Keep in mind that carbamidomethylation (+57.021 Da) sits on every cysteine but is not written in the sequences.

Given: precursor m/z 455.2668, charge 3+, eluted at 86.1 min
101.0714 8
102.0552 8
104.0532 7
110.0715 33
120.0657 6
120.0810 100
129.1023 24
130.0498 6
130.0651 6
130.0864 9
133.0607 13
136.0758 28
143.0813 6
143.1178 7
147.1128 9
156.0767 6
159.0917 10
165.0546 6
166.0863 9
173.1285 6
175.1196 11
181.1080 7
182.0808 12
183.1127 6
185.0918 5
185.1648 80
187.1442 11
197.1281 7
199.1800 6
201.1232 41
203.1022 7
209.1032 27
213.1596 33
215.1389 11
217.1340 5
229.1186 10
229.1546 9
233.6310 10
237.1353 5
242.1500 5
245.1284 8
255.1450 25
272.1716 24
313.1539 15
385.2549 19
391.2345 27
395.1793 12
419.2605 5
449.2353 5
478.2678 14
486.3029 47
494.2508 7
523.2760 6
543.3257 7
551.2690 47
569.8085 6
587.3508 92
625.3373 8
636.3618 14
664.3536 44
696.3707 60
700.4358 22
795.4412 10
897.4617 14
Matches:
  HAWVGIITTLPR [0.99]
Modified residues: none; Error: +1.0 ppm; Matched intensity: 39%; Backbone bonds with an ion: 10 of 11; Residues whose order the peaks leave open: H1-A2
Fragment matches:
175.1196  y1
272.1716  y2
385.2549  y3
486.3029  y4
587.3508  y5
700.4358  y6
209.1032  b2
395.1793  b3
494.2508  b4
551.2690  b5
664.3536  b6
255.1450  y2-NH3
181.1080  a2
523.2760  a5
636.3618  a6
110.0715  immonium H
159.0917  immonium W

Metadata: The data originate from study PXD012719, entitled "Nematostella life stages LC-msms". The sample under study is from Nematostella vectensis. Protein cleavage by trypsin. Acquisition details: instrument Q Exactive, fragmentation HCD.